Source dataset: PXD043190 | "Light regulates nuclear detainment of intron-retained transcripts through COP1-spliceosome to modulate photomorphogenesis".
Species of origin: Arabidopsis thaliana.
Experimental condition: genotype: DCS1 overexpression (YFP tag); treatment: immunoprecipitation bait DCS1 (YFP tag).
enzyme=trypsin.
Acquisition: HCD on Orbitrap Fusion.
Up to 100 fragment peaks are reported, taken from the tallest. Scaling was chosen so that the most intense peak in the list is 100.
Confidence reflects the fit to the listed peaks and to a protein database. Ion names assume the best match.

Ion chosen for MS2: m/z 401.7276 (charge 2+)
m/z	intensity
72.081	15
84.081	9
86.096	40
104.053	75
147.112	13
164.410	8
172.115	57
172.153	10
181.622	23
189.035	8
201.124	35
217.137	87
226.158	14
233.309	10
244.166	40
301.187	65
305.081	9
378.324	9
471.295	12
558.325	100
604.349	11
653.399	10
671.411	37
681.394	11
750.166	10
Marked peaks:
  147.112 y1 +K
  244.166 y2 +P
  301.187 y3 +G
  471.295 y5 +GI
  558.325 y6 +S
  671.411 y7 +L
  653.399 y7-H2O
  217.137 a2
  201.124 LS internal
  84.081 K-NH3 immonium
  86.096 L/I immonium
  104.053 M immonium
Peptide candidates: {"MLSGIGPK": "near certain, 99%"}
Mods: none; Calculated monoisotopic mass: 801.4419 Da; Explained intensity: 73%; Residues whose order the peaks leave open: G4-I5